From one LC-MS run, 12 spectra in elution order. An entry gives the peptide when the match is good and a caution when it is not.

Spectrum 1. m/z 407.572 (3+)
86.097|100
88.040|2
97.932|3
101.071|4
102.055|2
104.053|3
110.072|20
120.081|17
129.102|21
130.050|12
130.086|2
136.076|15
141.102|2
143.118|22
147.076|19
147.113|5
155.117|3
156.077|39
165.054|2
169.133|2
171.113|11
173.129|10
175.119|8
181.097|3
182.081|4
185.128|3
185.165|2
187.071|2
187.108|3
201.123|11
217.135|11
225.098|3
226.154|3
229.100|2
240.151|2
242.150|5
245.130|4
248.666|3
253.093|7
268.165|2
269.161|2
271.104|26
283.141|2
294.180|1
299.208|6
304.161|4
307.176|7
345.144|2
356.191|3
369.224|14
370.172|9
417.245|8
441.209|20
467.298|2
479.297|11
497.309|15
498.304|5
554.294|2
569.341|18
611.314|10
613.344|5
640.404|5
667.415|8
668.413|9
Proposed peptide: KVAPTIGIAVDH
Match confidence: 0.99
Intensity explained: 55%
Bond coverage: 8 of 11
Interpreted peaks:
- 86.10: immonium L/I
- 88.04: immonium D
- 110.07: immonium H
- 141.10: b3-H2O²⁺
- 143.12: internal VA-CO
- 156.08: y1
- 171.11: internal VA
- 185.13: internal IA
- 240.15: b5-H2O²⁺
- 242.15: internal GIA
- 253.09: y2-H2O
- 268.17: internal VAP
- 271.10: y2
- 299.21: b3
- 370.17: y3
- 441.21: y4
- 479.30: b5-H2O
- 497.31: b5
- 554.29: y5
- 611.31: y6
- 667.42: b7

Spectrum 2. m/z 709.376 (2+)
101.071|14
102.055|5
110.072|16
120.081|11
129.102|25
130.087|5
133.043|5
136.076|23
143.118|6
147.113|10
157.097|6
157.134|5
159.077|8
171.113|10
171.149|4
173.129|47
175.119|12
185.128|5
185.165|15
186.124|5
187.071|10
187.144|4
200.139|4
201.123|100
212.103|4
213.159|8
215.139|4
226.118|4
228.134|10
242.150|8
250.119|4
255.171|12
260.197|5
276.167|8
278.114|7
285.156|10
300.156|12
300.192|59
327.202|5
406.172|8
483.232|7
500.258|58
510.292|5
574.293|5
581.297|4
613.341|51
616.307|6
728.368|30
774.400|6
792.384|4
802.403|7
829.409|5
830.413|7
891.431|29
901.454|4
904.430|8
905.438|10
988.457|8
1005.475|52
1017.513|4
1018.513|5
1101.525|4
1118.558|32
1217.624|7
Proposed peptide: SLVINYDLPNNR
Match confidence: 0.99
Intensity explained: 66%
Bond coverage: 8 of 11
Interpreted peaks:
- 136.08: immonium Y
- 173.13: a2
- 175.12: y1
- 185.17: internal LV-CO
- 200.14: internal IN-CO
- 201.12: b2
- 212.10: internal PN
- 213.16: internal LV
- 228.13: internal IN
- 250.12: internal NY-CO
- 278.11: internal NY
- 300.19: b3
- 327.20: internal VIN
- 483.23: y4-NH3
- 500.26: y4
- 510.29: b5-NH3
- 613.34: y5
- 728.37: y6
- 891.43: y7
- 988.46: y8-NH3
- 1005.48: y8
- 1101.53: y9-NH3
- 1118.56: y9
- 1217.62: y10

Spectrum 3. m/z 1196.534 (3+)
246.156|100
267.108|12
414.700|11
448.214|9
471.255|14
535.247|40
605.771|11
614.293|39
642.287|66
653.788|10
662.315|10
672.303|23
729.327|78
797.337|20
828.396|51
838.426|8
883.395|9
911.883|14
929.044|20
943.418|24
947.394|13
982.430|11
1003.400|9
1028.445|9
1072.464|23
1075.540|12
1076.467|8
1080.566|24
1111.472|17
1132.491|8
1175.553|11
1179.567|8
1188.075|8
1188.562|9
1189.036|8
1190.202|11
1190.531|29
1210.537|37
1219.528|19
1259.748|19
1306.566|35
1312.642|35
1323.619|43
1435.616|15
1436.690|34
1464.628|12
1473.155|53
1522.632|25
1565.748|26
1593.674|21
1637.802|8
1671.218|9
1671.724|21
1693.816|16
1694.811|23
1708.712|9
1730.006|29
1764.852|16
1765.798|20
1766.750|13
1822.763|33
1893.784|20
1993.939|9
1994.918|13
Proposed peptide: FLDEHPGGEEVLLEQAGGDASESFEDVGHSSDAR isolated at M+1
Match confidence: 0.99
Intensity explained: 79%
Bond coverage: 23 of 33
Interpreted peaks:
- 246.16: y2
- 267.11: internal EH
- 414.70: y8²⁺
- 448.21: y4
- 535.25: y5
- 605.77: b11²⁺
- 614.29: a5
- 642.29: b5
- 653.79: y12²⁺
- 662.32: b12²⁺
- 672.30: y6
- 729.33: y7
- 797.34: y15²⁺
- 828.40: y8
- 911.88: y18²⁺
- 943.42: y9
- 947.39: y19²⁺
- 982.43: b9
- 1072.46: y10
- 1111.47: b10
- 1132.49: y22²⁺
- 1189.04: y23²⁺
- 1190.20: p-H2O³⁺
- 1190.53: p-NH3³⁺
- 1210.54: b11
- 1219.53: y11
- 1306.57: y12
- 1323.62: b12
- 1435.62: y13
- 1436.69: b13
- 1464.63: y29-NH3²⁺
- 1473.16: y29²⁺
- 1522.63: y14
- 1565.75: b14
- 1593.67: y15
- 1671.22: b32²⁺
- 1671.72: b32²⁺ isotope
- 1693.82: b15
- 1694.81: b15 isotope
- 1708.71: y16
- 1764.85: b16
- 1822.76: y18
- 1893.78: y19
- 1993.94: b19

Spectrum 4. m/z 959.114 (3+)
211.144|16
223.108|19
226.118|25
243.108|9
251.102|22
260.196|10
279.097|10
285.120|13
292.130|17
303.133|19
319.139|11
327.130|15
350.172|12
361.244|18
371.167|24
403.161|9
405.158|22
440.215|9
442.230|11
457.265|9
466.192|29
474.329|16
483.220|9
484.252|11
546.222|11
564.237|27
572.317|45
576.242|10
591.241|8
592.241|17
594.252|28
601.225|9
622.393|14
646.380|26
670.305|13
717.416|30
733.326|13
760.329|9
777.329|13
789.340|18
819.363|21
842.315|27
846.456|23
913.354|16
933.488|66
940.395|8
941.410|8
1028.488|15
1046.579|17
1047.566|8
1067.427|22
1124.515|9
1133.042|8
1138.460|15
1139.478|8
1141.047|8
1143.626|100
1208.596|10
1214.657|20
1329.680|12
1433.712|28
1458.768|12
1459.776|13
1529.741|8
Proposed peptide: SSQYQPQPTSYDYDAPLSEAGDITLK isolated at M+1
Match confidence: 0.99
Intensity explained: 56%
Bond coverage: 15 of 25
Interpreted peaks:
- 211.14: internal PL
- 223.11: internal SY-CO
- 226.12: internal QP
- 251.10: internal SY
- 260.20: y2
- 279.10: internal YD
- 285.12: b3-H2O
- 292.13: internal QY
- 303.13: b3
- 361.24: y3
- 466.19: b4
- 474.33: y4
- 572.32: y11²⁺
- 576.24: b5-H2O
- 594.25: b5
- 646.38: y6
- 717.42: y7
- 819.36: b7
- 846.46: y8
- 933.49: y9
- 1028.49: y19²⁺
- 1046.58: y10
- 1141.05: y21²⁺
- 1143.63: y11
- 1214.66: y12
- 1329.68: y13

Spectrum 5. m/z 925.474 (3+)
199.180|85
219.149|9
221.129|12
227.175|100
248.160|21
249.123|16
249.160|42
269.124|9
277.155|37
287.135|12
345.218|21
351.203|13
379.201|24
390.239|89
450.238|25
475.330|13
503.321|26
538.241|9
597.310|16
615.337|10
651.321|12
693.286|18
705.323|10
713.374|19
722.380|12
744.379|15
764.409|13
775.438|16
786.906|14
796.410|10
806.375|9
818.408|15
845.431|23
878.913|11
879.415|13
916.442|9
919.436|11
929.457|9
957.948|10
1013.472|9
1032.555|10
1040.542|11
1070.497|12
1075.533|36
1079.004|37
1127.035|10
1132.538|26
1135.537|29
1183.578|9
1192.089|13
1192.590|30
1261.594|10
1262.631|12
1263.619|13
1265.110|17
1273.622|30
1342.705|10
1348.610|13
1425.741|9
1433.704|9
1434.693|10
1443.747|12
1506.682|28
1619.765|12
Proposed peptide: ILYLINQGTHIGTSEGTETFFAMTK isolated at M+2
Match confidence: 0.99
Intensity explained: 73%
Bond coverage: 18 of 24
Interpreted peaks:
- 199.18: a2
- 221.13: internal TF-CO
- 227.18: b2
- 248.16: y2
- 249.12: internal TF
- 249.16: internal LY-CO
- 269.12: internal QGT-H2O
- 277.16: internal LY
- 287.14: internal QGT
- 379.20: y3
- 390.24: b3
- 450.24: y4
- 475.33: a4
- 503.32: b4
- 597.31: y5
- 744.38: y6
- 845.43: y7
- 878.91: y16²⁺
- 879.42: y16²⁺ isotope
- 957.95: y18²⁺
- 1013.47: y19-NH3²⁺
- 1070.50: y20-NH3²⁺
- 1075.53: y9
- 1079.00: y20²⁺
- 1127.04: y21-NH3²⁺
- 1132.54: y10
- 1135.54: y21²⁺
- 1183.58: y22-NH3²⁺
- 1192.09: y22²⁺
- 1192.59: y22²⁺ isotope
- 1261.59: y11
- 1265.11: y23-NH3²⁺
- 1273.62: y23²⁺
- 1348.61: y12
- 1506.68: y14
- 1619.77: y15

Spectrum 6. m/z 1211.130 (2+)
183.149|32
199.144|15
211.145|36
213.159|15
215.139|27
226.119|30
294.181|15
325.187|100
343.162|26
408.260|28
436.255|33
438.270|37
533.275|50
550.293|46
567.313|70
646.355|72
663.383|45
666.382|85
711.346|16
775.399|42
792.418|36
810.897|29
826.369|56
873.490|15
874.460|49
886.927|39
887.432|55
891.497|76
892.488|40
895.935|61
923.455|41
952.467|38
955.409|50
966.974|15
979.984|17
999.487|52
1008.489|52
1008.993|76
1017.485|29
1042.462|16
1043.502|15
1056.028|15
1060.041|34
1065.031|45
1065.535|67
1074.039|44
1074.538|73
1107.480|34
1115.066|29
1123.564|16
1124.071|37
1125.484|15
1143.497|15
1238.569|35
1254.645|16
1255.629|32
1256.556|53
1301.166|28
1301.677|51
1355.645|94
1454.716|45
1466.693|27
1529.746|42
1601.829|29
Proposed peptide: GPAPLNLEVPEHSFLDESTLVVG isolated at M+1
Match confidence: 0.99
Intensity explained: 57%
Bond coverage: 13 of 22
Interpreted peaks:
- 226.12: b3
- 325.19: internal PLN
- 408.26: a5
- 436.26: b5
- 438.27: internal PLNL
- 533.28: b6-NH3
- 550.29: b6
- 567.31: internal PLNLE
- 646.36: b7-NH3
- 663.38: b7
- 666.38: internal PLNLEV
- 711.35: internal PEHSFL
- 775.40: b8-NH3
- 792.42: b8
- 873.49: b9-H2O
- 874.46: b9-NH3
- 891.50: b9
- 923.46: b17²⁺
- 966.97: b18²⁺
- 1008.49: b19-H2O²⁺
- 1008.99: b19-NH3²⁺
- 1017.49: b19²⁺
- 1065.03: b20-H2O²⁺
- 1065.54: b20-NH3²⁺
- 1074.04: b20²⁺
- 1074.54: b20²⁺ isotope
- 1115.07: b21-NH3²⁺
- 1123.56: b21²⁺
- 1124.07: b21²⁺ isotope
- 1254.65: b12
- 1529.75: y14
- 1601.83: b15

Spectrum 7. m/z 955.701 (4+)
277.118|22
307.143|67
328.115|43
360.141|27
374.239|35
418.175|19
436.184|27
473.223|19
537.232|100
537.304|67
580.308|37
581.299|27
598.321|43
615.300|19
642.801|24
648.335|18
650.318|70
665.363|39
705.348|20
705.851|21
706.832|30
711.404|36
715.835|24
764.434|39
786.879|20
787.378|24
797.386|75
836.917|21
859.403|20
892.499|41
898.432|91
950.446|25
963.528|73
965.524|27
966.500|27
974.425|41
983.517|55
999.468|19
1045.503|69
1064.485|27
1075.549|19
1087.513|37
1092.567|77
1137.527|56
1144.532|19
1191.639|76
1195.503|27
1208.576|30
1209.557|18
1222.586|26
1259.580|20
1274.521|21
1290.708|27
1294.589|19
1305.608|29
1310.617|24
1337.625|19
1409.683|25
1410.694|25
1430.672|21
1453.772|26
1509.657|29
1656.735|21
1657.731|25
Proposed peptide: TEELKEEDIGTGAGLFEVNKFGDEYFTFITEC[Carbamidomethyl]K isolated at M+3
Match confidence: 0.95
Intensity explained: 47%
Bond coverage: 20 of 32
Interpreted peaks:
- 277.12: internal FE
- 307.14: y2
- 360.14: b3
- 418.18: y3-H2O
- 436.18: y3
- 473.22: b4
- 537.23: y4
- 642.80: b12-H2O²⁺
- 650.32: y5
- 706.83: b14-H2O²⁺
- 715.84: b14²⁺
- 797.39: y6
- 836.92: b16-H2O²⁺
- 859.40: b7
- 898.43: y7
- 950.45: p-H2O⁴⁺
- 974.43: b8
- 999.47: y16²⁺
- 1045.50: y8
- 1087.51: b9
- 1137.53: y18²⁺
- 1144.53: b10
- 1208.58: y9
- 1222.59: y20²⁺
- 1430.67: b14
- 1509.66: y12
- 1656.74: y13
- 1657.73: y13 isotope

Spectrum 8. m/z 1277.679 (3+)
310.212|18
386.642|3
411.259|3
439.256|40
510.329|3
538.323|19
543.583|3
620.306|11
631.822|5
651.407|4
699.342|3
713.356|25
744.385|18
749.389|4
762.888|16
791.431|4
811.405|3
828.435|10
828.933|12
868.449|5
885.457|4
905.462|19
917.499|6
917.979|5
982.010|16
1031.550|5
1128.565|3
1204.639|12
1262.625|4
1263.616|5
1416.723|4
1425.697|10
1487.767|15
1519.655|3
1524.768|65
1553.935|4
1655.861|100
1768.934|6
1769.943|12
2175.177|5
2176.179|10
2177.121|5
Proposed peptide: C[Carbamidomethyl]IVAHPINPPYYVPLVEVIPAPWTDASVIEQTIK isolated at M+1
Match confidence: 0.90
Intensity explained: 89%
Bond coverage: 12 of 33
Interpreted peaks:
- 310.21: internal VPL
- 439.26: internal PLVE
- 538.32: internal PLVEV
- 620.31: internal PPYYV
- 631.82: b11²⁺
- 651.41: internal PLVEVI
- 713.36: b12²⁺
- 744.39: y13²⁺
- 762.89: b13²⁺
- 791.43: b7
- 811.41: b14²⁺
- 828.44: y15²⁺
- 828.93: y15²⁺ isotope
- 905.46: b8
- 917.50: b16²⁺
- 982.01: b17²⁺
- 1031.55: b18²⁺
- 1204.64: y11
- 1262.63: b11
- 1425.70: b12
- 1487.77: y13
- 1524.77: b13
- 1655.86: y15
- 1768.93: y16
- 1769.94: y32-H2O²⁺
- 2175.18: b19
- 2176.18: b19 isotope

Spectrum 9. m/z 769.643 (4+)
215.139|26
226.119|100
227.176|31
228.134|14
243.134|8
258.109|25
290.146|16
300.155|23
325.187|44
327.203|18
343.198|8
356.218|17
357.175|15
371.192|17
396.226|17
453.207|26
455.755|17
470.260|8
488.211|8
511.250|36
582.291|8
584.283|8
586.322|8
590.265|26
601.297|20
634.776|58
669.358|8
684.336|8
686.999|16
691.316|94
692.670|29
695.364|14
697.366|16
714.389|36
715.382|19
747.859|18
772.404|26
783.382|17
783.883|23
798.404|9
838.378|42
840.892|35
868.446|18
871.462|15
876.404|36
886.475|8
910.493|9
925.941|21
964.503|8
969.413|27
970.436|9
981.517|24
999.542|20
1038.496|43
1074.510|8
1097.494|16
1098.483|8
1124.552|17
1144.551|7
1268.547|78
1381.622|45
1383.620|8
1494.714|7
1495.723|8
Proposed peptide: LLEMNLLTAPQVADAILGNQMFTHYDR isolated at M+1
Match confidence: 0.99
Intensity explained: 81%
Bond coverage: 20 of 26
Interpreted peaks:
- 215.14: internal LT
- 226.12: internal PQ
- 227.18: b2
- 228.13: internal NL
- 243.13: internal LE
- 258.11: internal ADA
- 290.15: y2
- 300.16: internal DAI
- 325.19: internal PQV
- 356.22: b3
- 357.18: internal VADA
- 371.19: internal ADAI
- 396.23: internal APQV
- 453.21: y3
- 511.25: internal PQVAD
- 582.29: internal PQVADA
- 584.28: b5-NH3
- 590.27: y4
- 601.30: b5
- 634.78: y10²⁺
- 691.32: y5
- 692.67: y18³⁺
- 697.37: b6-NH3
- 714.39: b6
- 747.86: y12²⁺
- 783.38: y13²⁺
- 783.88: y13²⁺ isotope
- 838.38: y6
- 840.89: y14²⁺
- 876.40: y15²⁺
- 910.49: b8-H2O
- 925.94: y16²⁺
- 969.41: y7
- 999.54: b9
- 1038.50: y18²⁺
- 1097.49: y8
- 1124.55: y20²⁺
- 1268.55: y10
- 1381.62: y11
- 1494.71: y12
- 1495.72: y12 isotope

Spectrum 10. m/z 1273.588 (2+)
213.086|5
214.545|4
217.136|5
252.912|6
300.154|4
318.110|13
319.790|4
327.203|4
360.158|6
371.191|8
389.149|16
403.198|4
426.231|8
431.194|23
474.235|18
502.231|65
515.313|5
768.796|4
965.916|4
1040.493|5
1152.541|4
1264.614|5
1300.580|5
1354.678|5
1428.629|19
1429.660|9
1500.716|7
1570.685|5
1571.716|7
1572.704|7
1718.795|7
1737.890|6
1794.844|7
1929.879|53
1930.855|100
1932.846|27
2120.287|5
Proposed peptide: ADMIAIPDFAAGAMENWGLMTYR isolated at M+2
Match confidence: 0.90
Intensity explained: 46%
Bond coverage: 7 of 22
Interpreted peaks:
- 318.11: b3
- 360.16: internal DMI
- 389.15: internal GAME
- 403.20: a4
- 431.19: b4
- 474.24: a5
- 502.23: b5
- 1040.49: y8
- 1300.58: y10
- 1428.63: y12
- 1929.88: y17

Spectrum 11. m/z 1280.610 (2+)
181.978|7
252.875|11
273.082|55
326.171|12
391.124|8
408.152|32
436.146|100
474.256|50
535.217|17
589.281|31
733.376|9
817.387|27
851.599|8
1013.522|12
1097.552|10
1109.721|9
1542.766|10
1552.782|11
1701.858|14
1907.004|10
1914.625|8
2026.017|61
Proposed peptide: [Carbamyl]-DNYVPEVSALEQELIEVDPETK
Match confidence: 0.35
Interpreted peaks:
- 273.08: b2
- 326.17: internal VPE
- 408.15: a3
- 436.15: b3
- 474.26: y4
- 535.22: b4
- 589.28: y5
- 817.39: y7
- 1013.52: y18²⁺
- 1542.77: y13
- 2026.02: y18

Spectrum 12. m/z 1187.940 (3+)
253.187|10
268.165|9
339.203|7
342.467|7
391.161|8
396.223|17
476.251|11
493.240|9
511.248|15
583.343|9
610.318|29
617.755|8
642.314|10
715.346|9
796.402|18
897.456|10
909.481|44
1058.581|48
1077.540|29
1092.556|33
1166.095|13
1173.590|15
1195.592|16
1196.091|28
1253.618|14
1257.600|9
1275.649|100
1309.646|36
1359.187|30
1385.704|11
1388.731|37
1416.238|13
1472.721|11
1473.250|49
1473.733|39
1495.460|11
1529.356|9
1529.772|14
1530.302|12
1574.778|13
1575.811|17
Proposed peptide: GFDALLN[Deamidated]LVLDNTIEYLRDPDDPLKLSDETR
Match confidence: 0.35
Interpreted peaks:
- 391.16: b4
- 1058.58: y9
- 1173.59: y10
- 1195.59: y20²⁺
- 1196.09: y20²⁺ isotope
- 1309.65: y22²⁺
- 1359.19: y23²⁺
- 1385.70: y12
- 1473.25: y25²⁺
- 1529.77: y26²⁺

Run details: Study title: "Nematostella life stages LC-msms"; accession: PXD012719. This one is from Nematostella vectensis. Proteolysis was carried out with trypsin. MS instrument: Q Exactive | fragmentation: HCD.